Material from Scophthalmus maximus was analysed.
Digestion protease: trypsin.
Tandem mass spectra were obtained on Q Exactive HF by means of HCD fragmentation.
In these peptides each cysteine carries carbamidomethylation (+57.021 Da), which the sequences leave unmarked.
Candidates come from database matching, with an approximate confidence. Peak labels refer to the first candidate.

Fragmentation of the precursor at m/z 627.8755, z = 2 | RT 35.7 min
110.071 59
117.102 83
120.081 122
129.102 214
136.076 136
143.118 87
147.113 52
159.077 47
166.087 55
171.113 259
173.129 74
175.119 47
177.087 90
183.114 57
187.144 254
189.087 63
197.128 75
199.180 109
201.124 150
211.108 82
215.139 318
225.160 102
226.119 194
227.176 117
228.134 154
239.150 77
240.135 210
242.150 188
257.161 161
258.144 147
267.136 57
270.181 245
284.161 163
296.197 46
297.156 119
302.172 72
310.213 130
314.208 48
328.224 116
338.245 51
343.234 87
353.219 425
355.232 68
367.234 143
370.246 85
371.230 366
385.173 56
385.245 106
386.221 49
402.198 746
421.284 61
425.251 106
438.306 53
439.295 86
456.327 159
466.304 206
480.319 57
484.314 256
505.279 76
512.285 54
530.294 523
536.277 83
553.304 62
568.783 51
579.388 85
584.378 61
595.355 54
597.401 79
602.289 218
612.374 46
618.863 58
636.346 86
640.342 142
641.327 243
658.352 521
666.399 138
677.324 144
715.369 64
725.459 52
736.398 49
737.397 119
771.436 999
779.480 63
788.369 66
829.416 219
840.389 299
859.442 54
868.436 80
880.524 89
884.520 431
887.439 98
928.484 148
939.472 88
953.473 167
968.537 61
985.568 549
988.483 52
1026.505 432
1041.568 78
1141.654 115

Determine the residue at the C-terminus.
That is serine (S).

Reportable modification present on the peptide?
No modifications to list.

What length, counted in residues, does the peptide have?
12 amino acid residues.

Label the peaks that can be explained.
177.087 (y2 +AS); 402.198 (y4 +PQ); 530.294 (y5 +K); 658.352 (y6 +Q); 771.436 (y7 +L); 386.221 (y7++); 884.520 (y8 +L); 985.568 (y9 +T); 1141.654 (y11 +GV); 171.113 (b2 +LG); 270.181 (b3 +V); 371.230 (b4 +T); 484.314 (b5 +L); 597.401 (b6 +L); 725.459 (b7 +Q); 159.077 (y2-H2O); 385.173 (y4-NH3); 512.285 (y5-H2O); 640.342 (y6-H2O); 641.327 (y6-NH3); 968.537 (y9-NH3); 353.219 (b4-H2O); 466.304 (b5-H2O); 579.388 (b6-H2O); 143.118 (a2); 343.234 (a4); 618.863 (parent-H2O++); 173.129 (int VT-CO); 183.114 (int VT-H2O); 187.144 (int TL-CO); 197.128 (int TL-H2O); 199.180 (int LL-CO); 201.124 (int VT); 215.139 (int TL); 226.119 (int PQ); 227.176 (int LL); 240.135 (int GVT-H2O); 242.150 (int LQ); 257.161 (int QK); 258.144 (int GVT); 296.197 (int VTL-H2O); 297.156 (int PQA); 310.213 (int TLL-H2O); 314.208 (int VTL); 328.224 (int TLL); 355.232 (int LLQ); 370.246 (int LQK); 425.251 (int KPQA)

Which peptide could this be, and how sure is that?
LGVTLLQKPQAS (0.99)

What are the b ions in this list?
b2, b3, b4, b5, b6 and b7.

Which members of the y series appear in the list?
y2, y4, y5, y6, y7, y8, y9 and y11.

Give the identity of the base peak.
For m/z 771.436, the assignment is y7: the last 7 residues (LQKPQAS), charge 1+.